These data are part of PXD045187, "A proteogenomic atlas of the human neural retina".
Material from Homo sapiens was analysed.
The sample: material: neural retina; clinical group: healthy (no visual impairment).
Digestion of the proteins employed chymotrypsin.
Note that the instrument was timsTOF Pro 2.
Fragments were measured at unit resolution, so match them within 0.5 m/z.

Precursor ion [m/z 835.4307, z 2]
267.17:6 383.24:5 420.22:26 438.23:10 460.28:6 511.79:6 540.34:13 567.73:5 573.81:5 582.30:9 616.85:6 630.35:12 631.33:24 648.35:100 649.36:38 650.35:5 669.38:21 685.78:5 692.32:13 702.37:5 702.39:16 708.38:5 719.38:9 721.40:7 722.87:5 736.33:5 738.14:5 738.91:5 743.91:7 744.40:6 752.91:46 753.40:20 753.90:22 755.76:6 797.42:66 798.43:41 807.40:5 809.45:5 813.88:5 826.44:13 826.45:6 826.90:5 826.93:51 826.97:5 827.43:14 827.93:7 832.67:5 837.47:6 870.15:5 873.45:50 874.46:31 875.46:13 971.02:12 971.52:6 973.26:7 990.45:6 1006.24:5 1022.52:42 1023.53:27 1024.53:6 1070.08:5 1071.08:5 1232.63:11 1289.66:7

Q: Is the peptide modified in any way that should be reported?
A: No, nothing to report.

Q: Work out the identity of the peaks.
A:
y2	267.17
y4	438.23
y6	648.35
y7	719.38
y9	873.45
b5	540.34
b6	669.38
b8	797.42
b11	1022.52
b13	1232.63
b14	1289.66
b16^2	752.91
y4-H2O	420.22
y6-H2O	630.35
y6-NH3	631.33
b7-H2O	708.38
y7-NH3 or b15^2	702.39
p-H2O^2	826.44
y6+i	649.36
b8+i	798.43
y9+i	874.46
b11+i	1023.53

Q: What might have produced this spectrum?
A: {"SKPNIEGAPGAPIGNTF": 0.99}